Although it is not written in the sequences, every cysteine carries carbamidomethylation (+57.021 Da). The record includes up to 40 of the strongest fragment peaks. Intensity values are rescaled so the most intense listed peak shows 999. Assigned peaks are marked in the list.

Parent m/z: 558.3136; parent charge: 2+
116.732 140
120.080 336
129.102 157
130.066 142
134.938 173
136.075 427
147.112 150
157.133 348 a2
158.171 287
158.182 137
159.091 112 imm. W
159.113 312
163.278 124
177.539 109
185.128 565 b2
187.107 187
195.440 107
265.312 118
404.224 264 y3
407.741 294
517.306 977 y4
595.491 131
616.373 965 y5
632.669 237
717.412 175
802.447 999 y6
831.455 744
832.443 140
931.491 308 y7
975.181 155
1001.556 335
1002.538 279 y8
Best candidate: LAEWVLTQR, 99%
PTMs: none
Molecular formula: C51H82N14O14
Mass error: -0.8 ppm
Intensity explained: 48%
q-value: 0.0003
Protein's organism: Homo sapiens

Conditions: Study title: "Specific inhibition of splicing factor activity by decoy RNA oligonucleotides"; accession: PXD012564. The sample material stems from Homo sapiens. Recorded for this sample: strain: HEK293; material: nuclear extract; extract: biotinylated RNA oligonucleotide pull-down. The enzyme used for digestion was trypsin. What were the spectra measured on? Q Exactive. Processing: isotope clusters collapsed and converted to charge 1; other peaks left as measured.